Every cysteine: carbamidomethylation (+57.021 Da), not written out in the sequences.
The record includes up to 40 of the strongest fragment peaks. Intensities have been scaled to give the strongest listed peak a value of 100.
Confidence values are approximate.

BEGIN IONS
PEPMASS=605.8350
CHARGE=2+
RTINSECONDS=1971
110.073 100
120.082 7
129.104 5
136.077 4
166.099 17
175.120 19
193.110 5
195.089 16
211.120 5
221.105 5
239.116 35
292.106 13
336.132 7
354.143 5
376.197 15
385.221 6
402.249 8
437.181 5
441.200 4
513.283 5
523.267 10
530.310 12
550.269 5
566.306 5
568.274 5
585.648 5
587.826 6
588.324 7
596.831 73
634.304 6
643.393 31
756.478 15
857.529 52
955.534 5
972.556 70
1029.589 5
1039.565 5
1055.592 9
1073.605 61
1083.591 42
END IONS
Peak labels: Imm-H at 110.073; y(1) at 175.120; a(2) at 211.120; b(2)-H2O at 221.105; b(2) at 239.116; b(3)-H2O at 336.132; b(3) at 354.143; y(3)-NH3 at 385.221; y(3) at 402.249; b(4)-H2O at 437.181; y(4)-NH3 at 513.283; y(4) at 530.310; b(5)-H2O at 550.269; b(5) at 568.274; prec-H2O++ at 596.831; y(5) at 643.393; y(6) at 756.478; y(7) at 857.529; y(8)-NH3 at 955.534; y(8) at 972.556; y(9)-H2O at 1055.592; y(9) at 1073.605
Candidate: HTDTIIQNIR (confident)
Monoisotopic mass: 1209.6466 Da | Mass error: +7.3 ppm | Cleavages seen: 8 of 9 | Protein: Kelch-like protein 15 (KLHL15, Q96M94) | Location: 214-223 | Organism: Homo sapiens | Neutral mass: 1209.655 Da | Order not shown by the fragments: N8-I9

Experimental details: Biological source: Homo sapiens. The proteins were cleaved with trypsin. The peptide ions were fragmented by HCD.